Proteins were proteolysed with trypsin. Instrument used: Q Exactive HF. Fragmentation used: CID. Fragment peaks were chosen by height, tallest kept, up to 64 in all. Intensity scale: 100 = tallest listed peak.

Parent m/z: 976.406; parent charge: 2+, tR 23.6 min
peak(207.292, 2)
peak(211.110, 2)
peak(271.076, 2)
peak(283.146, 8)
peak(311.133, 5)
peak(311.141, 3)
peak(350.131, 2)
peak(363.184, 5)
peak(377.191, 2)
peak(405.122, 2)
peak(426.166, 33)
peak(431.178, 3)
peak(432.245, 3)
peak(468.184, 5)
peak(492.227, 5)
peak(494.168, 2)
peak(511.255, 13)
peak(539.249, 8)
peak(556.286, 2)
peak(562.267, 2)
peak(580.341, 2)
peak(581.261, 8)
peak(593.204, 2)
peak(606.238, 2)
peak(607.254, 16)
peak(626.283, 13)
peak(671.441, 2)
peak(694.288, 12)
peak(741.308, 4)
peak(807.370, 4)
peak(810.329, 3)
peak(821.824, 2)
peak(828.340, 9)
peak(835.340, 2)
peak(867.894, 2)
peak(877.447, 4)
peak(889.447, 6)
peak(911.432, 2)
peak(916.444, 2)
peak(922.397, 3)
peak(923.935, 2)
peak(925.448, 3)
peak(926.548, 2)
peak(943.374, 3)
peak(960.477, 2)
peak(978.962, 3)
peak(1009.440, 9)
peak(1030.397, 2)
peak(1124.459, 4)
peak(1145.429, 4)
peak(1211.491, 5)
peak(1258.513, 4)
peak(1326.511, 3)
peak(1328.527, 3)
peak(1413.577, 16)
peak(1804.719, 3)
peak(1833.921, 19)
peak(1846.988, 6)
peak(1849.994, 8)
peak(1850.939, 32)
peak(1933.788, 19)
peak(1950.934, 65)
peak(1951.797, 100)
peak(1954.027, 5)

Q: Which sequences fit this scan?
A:
  FYDLSDSDSDLSDEESK: very high

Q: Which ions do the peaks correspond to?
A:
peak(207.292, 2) n/a
peak(211.110, 2) n/a
peak(271.076, 2) n/a
peak(283.146, 8) a2
peak(311.133, 5) n/a
peak(311.141, 3) b2
peak(350.131, 2) n/a
peak(363.184, 5) y3
peak(377.191, 2) n/a
peak(405.122, 2) internal SDSD
peak(426.166, 33) b3
peak(431.178, 3) internal DLSD
peak(432.245, 3) n/a
peak(468.184, 5) n/a
peak(492.227, 5) y4
peak(494.168, 2) n/a
peak(511.255, 13) a4
peak(539.249, 8) b4
peak(556.286, 2) n/a
peak(562.267, 2) n/a
peak(580.341, 2) n/a
peak(581.261, 8) n/a
peak(593.204, 2) n/a
peak(606.238, 2) n/a
peak(607.254, 16) y5
peak(626.283, 13) b5
peak(671.441, 2) n/a
peak(694.288, 12) y6
peak(741.308, 4) b6
peak(807.370, 4) y7
peak(810.329, 3) b7-H2O
peak(821.824, 2) n/a
peak(828.340, 9) b7
peak(835.340, 2) n/a
peak(867.894, 2) n/a
peak(877.447, 4) n/a
peak(889.447, 6) n/a
peak(911.432, 2) n/a
peak(916.444, 2) n/a
peak(922.397, 3) y8
peak(923.935, 2) n/a
peak(925.448, 3) n/a
peak(926.548, 2) n/a
peak(943.374, 3) b8
peak(960.477, 2) n/a
peak(978.962, 3) n/a
peak(1009.440, 9) y9
peak(1030.397, 2) b9
peak(1124.459, 4) y10
peak(1145.429, 4) b10
peak(1211.491, 5) y11
peak(1258.513, 4) b11
peak(1326.511, 3) y12
peak(1328.527, 3) n/a
peak(1413.577, 16) n/a
peak(1804.719, 3) y16
peak(1833.921, 19) n/a
peak(1846.988, 6) n/a
peak(1849.994, 8) n/a
peak(1850.939, 32) n/a
peak(1933.788, 19) n/a
peak(1950.934, 65) n/a
peak(1951.797, 100) precursor
peak(1954.027, 5) n/a